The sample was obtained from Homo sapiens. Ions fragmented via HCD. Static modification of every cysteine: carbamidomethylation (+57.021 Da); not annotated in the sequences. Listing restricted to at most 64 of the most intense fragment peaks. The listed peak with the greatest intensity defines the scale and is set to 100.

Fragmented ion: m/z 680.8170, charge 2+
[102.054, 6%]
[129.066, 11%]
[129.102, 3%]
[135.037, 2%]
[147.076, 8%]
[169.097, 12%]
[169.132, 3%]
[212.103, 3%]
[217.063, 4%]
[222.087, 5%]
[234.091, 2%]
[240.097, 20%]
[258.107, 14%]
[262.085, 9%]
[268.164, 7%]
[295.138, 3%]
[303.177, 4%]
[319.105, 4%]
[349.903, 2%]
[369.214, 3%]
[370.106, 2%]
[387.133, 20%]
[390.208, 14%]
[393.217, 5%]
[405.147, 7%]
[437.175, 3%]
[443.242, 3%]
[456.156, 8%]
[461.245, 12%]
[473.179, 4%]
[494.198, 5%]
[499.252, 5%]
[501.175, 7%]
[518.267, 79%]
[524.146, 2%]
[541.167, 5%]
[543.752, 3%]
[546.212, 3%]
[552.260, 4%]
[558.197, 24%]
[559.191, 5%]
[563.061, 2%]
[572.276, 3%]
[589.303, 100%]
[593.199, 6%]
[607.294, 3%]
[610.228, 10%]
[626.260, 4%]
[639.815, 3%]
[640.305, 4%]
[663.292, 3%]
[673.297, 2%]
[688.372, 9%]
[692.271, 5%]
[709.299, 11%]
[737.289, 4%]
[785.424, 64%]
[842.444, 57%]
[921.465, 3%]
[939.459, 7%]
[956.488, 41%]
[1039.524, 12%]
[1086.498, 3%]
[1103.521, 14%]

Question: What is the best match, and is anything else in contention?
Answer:
#1 EQM(ox)NGPVAGASRQ (0.99)

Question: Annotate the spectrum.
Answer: y6 = 589.303, y5 = 518.267, y8 = 785.424, y9 = 842.444, y10 = 956.488, b5-H2O = 558.197, b3-H2O = 387.133, b2-H2O = 240.097, b2 = 258.107, y3 = 390.208, y11 = 1103.521, y4 = 461.245, y11-CH4SO = 1039.524, y1-H2O = 129.066, internal M(ox)N = 262.085, y7 = 688.372, y1 = 147.076, y10-NH3 = 939.459, b4-H2O = 501.175, b3 = 405.147, internal PVA = 268.164, a1 = 102.054, y8²⁺ = 393.217, y2 = 303.177, y11²⁺ = 552.260, internal M(ox)NG = 319.105, y11-NH3²⁺ = 543.752, y11-NH3 = 1086.498, y6-NH3 = 572.276, y12-H2O²⁺ = 607.294, internal M(ox)N-CO = 234.091